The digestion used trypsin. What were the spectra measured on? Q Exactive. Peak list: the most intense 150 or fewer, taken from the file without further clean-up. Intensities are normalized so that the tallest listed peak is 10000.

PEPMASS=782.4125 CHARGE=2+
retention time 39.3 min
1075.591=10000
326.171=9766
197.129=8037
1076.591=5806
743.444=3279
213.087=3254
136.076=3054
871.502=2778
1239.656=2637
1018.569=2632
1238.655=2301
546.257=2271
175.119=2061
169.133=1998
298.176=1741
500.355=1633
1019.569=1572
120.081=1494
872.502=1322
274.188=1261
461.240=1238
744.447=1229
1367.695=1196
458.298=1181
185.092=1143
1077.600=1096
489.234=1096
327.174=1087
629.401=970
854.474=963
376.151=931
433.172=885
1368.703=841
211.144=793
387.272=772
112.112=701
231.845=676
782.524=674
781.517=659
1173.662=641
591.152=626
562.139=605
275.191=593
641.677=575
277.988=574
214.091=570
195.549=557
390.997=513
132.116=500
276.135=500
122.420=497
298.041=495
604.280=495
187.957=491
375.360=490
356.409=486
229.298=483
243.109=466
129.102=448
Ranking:
1. (+26)-LGEYGFQNELIVR - fairly confident
Mods: an acetaldehyde adduct on the N-terminus | Precursor mass error: +0.7 ppm | Intensity explained: 80% | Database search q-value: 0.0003 | Measured neutral mass: 1562.810 Da
What each peak is:
m/z 112.11: a1+
m/z 120.08: imm. F
m/z 136.08: imm. Y
m/z 169.13: a2+
m/z 175.12: y1+
m/z 197.13: b2+
m/z 243.11: int(QN)
m/z 274.19: y2+
m/z 276.14: int(FQ)
m/z 298.18: a3+
m/z 326.17: b3+
m/z 327.17: b3+ iso1
m/z 387.27: y3+
m/z 461.24: a4+
m/z 489.23: b4+
m/z 500.36: y4+
m/z 546.26: b5+
m/z 629.40: y5+
m/z 743.44: y6+
m/z 744.45: y6+ iso1
m/z 854.47: y7-NH3+
m/z 871.50: y7+
m/z 872.50: y7+ iso1
m/z 1018.57: y8+
m/z 1019.57: y8+ iso1
m/z 1075.59: y9+
m/z 1076.59: y9+ iso1
m/z 1077.60: y9+ iso2
m/z 1238.66: y10+
m/z 1239.66: y10+ iso1
m/z 1367.70: y11+
m/z 1368.70: y11+ iso1